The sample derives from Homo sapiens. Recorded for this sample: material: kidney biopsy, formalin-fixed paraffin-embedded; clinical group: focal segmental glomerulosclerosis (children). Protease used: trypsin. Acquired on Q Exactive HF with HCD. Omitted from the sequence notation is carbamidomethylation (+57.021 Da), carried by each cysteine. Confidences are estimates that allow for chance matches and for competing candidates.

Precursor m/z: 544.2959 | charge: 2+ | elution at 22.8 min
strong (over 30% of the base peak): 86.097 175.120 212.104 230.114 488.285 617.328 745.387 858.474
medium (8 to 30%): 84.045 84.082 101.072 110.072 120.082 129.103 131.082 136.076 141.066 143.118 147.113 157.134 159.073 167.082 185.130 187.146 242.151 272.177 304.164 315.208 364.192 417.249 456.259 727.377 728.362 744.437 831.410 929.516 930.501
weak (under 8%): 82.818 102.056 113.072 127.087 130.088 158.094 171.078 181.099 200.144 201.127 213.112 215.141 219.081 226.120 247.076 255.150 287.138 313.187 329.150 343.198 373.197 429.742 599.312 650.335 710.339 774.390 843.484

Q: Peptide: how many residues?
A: The peptide has 10 residues.

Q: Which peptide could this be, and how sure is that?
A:
1. ASALQEALER - 0.99

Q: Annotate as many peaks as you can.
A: 175.120 (y1), 304.164 (y2), 417.249 (y3), 488.285 (y4), 617.328 (y5), 745.387 (y6), 373.197 (y6++), 858.474 (y7), 429.742 (y7++), 929.516 (y8), 159.073 (b2), 230.114 (b3), 343.198 (b4), 158.094 (y1-NH3), 287.138 (y2-NH3), 599.312 (y5-H2O), 727.377 (y6-H2O), 728.362 (y6-NH3), 364.192 (y6-H2O++), 456.259 (y8-H2O++), 141.066 (b2-H2O), 212.104 (b3-H2O), 131.082 (a2), 157.134 (internal AL-CO), 185.130 (internal AL), 242.151 (internal LQ), 313.187 (internal ALQ), 84.045 (imm E-H2O), 86.097 (imm L/I), 101.072 (imm Q), 102.056 (imm E)

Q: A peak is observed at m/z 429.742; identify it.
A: m/z 429.742 corresponds to y7++, i.e. the last 7 residues (LQEALER), charge 2+.

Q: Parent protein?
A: Aromatic-L-amino-acid decarboxylase (DDC, P20711), residues 219 to 228.

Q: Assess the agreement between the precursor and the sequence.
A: m/z calculated: 544.2907. Resulting error: +9.5 ppm.